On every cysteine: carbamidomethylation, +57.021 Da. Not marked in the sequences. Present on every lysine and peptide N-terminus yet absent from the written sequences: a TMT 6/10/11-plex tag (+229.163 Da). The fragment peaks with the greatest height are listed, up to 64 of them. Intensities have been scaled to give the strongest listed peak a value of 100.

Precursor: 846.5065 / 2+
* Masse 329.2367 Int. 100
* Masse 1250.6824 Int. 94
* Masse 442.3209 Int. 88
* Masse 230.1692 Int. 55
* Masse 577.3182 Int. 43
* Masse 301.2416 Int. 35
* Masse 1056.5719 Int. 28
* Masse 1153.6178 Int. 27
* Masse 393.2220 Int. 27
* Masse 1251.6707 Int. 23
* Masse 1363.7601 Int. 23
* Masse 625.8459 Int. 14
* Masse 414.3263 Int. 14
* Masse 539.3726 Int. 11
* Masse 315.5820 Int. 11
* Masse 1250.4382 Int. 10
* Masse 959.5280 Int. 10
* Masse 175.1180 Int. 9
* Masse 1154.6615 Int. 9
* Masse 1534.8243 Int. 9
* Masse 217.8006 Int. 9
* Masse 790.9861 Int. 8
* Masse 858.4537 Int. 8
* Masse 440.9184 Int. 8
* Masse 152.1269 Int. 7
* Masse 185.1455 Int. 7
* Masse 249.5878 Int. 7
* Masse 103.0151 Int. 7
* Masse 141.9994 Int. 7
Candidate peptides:
#1 VLPPPGPALLDAFR, probability 0.99
Modified residues: only the fixed ones
Formula: C78[13C]4H131N18[15N]O19
Calculated mass: 1690.9973 Da
Share of listed intensity explained: 78%
Backbone bonds with an ion: 7 of 13
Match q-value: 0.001
Organism: Gallus gallus
Order taken from the database: G6-D11, A12-F13
Assigned peaks: 175.1180 y(1) | 393.2220 y(3) | 959.5280 y(9) | 1056.5719 y(10) | 577.3182 y(11)^2+ | 1250.6824 y(12) | 625.8459 y(12)^2+ | 1363.7601 y(13) | 329.2367 b(1) | 442.3209 b(2) | 539.3726 b(3) | 301.2416 a(1) | 414.3263 a(2) | 230.1692 whole tag

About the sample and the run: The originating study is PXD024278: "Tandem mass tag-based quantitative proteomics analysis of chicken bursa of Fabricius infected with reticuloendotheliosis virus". Sample from Gallus gallus. Sample details: strain: specific-pathogen-free chicken; material: bursa of Fabricius; fraction: 5. Digest: trypsin. Instrument: Q Exactive Plus; fragmentation: HCD.